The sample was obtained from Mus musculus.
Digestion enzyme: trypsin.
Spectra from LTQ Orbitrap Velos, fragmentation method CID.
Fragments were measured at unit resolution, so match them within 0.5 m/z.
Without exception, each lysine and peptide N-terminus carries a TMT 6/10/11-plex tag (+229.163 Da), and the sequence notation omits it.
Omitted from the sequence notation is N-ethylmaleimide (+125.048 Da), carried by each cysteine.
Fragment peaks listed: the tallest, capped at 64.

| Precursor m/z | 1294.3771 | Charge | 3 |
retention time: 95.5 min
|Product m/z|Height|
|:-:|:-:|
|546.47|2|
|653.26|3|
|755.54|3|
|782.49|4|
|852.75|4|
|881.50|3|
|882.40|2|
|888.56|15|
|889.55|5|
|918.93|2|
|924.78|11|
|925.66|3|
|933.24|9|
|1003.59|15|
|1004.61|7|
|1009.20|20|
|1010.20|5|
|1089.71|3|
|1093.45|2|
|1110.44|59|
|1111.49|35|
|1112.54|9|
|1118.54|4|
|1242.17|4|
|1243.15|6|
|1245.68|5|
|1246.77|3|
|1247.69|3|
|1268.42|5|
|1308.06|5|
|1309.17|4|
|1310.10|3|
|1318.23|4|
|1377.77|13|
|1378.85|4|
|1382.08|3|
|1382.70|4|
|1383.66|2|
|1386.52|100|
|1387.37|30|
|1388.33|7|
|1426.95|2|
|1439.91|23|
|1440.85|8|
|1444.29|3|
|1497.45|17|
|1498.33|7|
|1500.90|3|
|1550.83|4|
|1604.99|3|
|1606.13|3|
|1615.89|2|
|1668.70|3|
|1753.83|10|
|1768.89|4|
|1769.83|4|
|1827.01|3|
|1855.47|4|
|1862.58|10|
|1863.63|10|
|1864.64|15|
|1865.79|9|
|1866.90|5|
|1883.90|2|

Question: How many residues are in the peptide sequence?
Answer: Residues: 26.

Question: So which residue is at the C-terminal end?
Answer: Lysine (K)

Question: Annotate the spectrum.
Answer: 1386.52 (y19^2), 1110.44 (b7), 1111.49 (b7 M+1), 1439.91 (b19^2), 1009.20 (y14^2), 1497.45 (b20^2), 1864.64 (b12), 888.56 (y6), 1003.59 (y7), 1377.77 (y19-17^2 or y19-18^2), 924.78 (y19^3), 1753.83 (b25^2), 1865.79 (b12 M+1), 933.24 (b12^2), 1004.61 (y7 M+1), 1268.42 (b16^2), 889.55 (y6 M+1), 782.49 (b4), 1118.54 (y8), 881.50 (b5), 1089.71 (b15^2), 1247.69 (y9), 1500.90 (y21^2), 653.26 (b3), 1093.45 (b7-17), 546.47 (y3), 882.40 (b5 M+1)

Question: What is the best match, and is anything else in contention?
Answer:
1. FFEEVNDPAKNDALEKVEDDTLQGLK (confident)

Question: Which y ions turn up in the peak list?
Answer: y3, y6, y7, y8, y9, y14, y19 and y21.

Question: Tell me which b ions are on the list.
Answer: b3, b4, b5, b7, b12, b15, b16, b19, b20 and b25.